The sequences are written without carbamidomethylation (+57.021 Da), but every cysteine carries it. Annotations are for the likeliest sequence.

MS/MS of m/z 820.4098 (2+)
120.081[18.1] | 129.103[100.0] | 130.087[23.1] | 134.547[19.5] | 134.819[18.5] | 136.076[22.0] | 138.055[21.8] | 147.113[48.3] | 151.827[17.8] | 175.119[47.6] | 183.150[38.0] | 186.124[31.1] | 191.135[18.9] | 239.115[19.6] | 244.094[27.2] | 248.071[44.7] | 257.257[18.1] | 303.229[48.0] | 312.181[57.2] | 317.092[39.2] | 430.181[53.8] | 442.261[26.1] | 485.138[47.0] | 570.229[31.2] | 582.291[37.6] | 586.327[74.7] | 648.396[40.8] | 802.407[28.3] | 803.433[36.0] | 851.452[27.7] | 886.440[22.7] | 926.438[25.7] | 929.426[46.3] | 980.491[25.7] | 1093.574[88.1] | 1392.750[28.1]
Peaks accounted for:
y1	147.11
y5	586.33
y7	851.45
y8	980.49
y9	1093.57
y12	1392.75
b2	248.07
b8	926.44
y1-H2O	129.10
y1-NH3	130.09
b3-H2O	317.09
b4-H2O	430.18
Call: SCSLVLEHQPDNIK (confidence 0.99)
Mods: only the fixed ones; Molecular formula: C69H114N20O24S; Bond coverage: 7 of 13; Organism: Homo sapiens; Neutral mass: 1638.805 Da

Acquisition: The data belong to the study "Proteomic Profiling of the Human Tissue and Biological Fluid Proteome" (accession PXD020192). Derived from Homo sapiens. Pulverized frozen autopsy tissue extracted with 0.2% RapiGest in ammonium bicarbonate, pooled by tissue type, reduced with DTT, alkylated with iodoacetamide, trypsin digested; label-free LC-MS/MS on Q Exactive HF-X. Experimental condition: material: medulla oblongata; clinical group: normal. Proteins were cut into peptides with trypsin. The fragmentation method was HCD.